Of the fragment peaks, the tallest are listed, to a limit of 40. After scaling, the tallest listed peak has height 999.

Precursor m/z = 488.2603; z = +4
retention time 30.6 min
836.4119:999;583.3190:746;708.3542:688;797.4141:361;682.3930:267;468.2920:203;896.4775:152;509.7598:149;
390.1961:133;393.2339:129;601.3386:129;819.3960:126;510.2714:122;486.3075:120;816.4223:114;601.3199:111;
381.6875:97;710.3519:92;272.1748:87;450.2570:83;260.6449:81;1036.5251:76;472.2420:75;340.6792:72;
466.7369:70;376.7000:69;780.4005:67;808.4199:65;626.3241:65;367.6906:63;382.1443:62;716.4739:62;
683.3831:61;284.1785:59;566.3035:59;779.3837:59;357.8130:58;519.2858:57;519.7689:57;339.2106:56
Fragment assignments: y2 +PR at 272.1748, y4 +TI at 486.3075, y5 +D at 601.3386, b3 +RHV at 393.2339, b4 +G at 450.2570, b7 +SNG at 708.3542, b8 +A at 779.3837, b8^2 at 390.1961, b9 +G at 836.4119, b11 +LS at 1036.5251, y4-18 at 468.2920, y5-18 at 583.3190, y6-18 at 682.3930, y6-17 at 683.3831, y7-18 at 797.4141, y8-18 at 896.4775, b5-18 at 519.2858, b8-17^2 at 381.6875, b9-17 at 819.3960, b10-17^2 at 466.7369, b11-18^2 at 509.7598, a9 at 808.4199
Best match: RHVGSNGAGLSVDVDTIPR
Confidence: near certain
Modified residues: none | Precursor error: +2.2 ppm | Intensity explained: 78% | Backbone bonds with an ion: 9 of 18 | Species: Caulobacter vibrioides | Measured neutral mass: 1949.012 Da | Stretches of unproven order: R1-V3, S5-G7, L10-S11, V12-V14, T16-I17, P18-R19

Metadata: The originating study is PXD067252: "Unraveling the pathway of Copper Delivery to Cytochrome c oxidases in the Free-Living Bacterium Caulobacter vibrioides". Organism of origin: Caulobacter vibrioides NA1000. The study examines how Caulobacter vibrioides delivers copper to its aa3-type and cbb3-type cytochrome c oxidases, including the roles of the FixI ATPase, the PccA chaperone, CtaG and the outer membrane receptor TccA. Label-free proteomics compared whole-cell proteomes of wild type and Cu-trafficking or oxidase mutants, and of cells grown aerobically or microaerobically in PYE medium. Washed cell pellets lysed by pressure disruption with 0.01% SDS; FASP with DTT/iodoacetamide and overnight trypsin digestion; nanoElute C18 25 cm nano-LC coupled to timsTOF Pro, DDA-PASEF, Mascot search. Conditions of this sample: strain: NA1000; material: whole cells. Proteins were digested with trypsin. The peptides were measured on timsTOF Pro.